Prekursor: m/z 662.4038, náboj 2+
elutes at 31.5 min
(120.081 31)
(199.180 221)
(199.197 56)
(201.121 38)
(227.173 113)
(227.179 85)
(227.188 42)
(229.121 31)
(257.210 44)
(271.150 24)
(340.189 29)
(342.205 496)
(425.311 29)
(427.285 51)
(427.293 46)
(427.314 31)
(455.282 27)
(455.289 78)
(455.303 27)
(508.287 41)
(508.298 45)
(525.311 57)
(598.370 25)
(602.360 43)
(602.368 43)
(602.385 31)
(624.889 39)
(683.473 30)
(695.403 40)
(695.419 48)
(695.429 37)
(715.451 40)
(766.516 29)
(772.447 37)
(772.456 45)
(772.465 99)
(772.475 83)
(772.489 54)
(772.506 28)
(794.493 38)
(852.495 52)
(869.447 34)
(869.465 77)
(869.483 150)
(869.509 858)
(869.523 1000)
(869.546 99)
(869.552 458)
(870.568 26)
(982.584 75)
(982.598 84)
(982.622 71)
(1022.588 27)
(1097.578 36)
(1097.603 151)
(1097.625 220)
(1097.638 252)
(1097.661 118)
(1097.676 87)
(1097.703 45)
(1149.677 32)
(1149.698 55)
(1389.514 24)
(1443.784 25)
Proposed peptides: {"LIDLPGITRVAVG": "99%"}
Modified residues: none; Molecular formula: C60H106N16O17; Theoretical neutral mass: 1322.7922 Da; Share of listed intensity explained: 41%; Bond coverage: 8 of 12; Protein match: Interferon-induced GTP-binding protein Mx1 (MX1, P20591); Protein positions: 176-188; Organism: Homo sapiens
Peak labels:
(120.081 31) <none>
(199.180 221) <a2>
(199.197 56) <none>
(201.121 38) <none>
(227.173 113) <b2>
(227.179 85) <none>
(227.188 42) <none>
(229.121 31) <none>
(257.210 44) <none>
(271.150 24) <none>
(340.189 29) <none>
(342.205 496) <b3>
(425.311 29) <none>
(427.285 51) <none>
(427.293 46) <a4>
(427.314 31) <none>
(455.282 27) <none>
(455.289 78) <b4>
(455.303 27) <none>
(508.287 41) <none>
(508.298 45) <none>
(525.311 57) <int(PGITR)>
(598.370 25) <none>
(602.360 43) <y6>
(602.368 43) <none>
(602.385 31) <none>
(624.889 39) <b12(2+)>
(683.473 30) <none>
(695.403 40) <none>
(695.419 48) <none>
(695.429 37) <none>
(715.451 40) <y7>
(766.516 29) <none>
(772.447 37) <none>
(772.456 45) <none>
(772.465 99) <y8>
(772.475 83) <none>
(772.489 54) <none>
(772.506 28) <none>
(794.493 38) <none>
(852.495 52) <y9-NH3>
(869.447 34) <none>
(869.465 77) <none>
(869.483 150) <none>
(869.509 858) <none>
(869.523 1000) <y9>
(869.546 99) <none>
(869.552 458) <none>
(870.568 26) <none>
(982.584 75) <none>
(982.598 84) <y10>
(982.622 71) <none>
(1022.588 27) <none>
(1097.578 36) <none>
(1097.603 151) <none>
(1097.625 220) <y11>
(1097.638 252) <none>
(1097.661 118) <none>
(1097.676 87) <none>
(1097.703 45) <none>
(1149.677 32) <none>
(1149.698 55) <b11>
(1389.514 24) <none>
(1443.784 25) <none>

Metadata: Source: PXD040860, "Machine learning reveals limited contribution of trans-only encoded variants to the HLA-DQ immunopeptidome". Biological source: Homo sapiens. Experimental condition: run type: fraction series; strain: IHW09090; material: HLA-homozygous B lymphoblastoid cells; medium: RPMI with 15% fetal bovine serum and sodium pyruvate; extract: HLA-DQ-bound peptides (SPVL3 antibody affinity eluate); fraction: RP-HPLC fraction 24. Protease treatment was omitted before the peptides were measured. The mass spectrometer used for acquisition was TripleTOF 5600.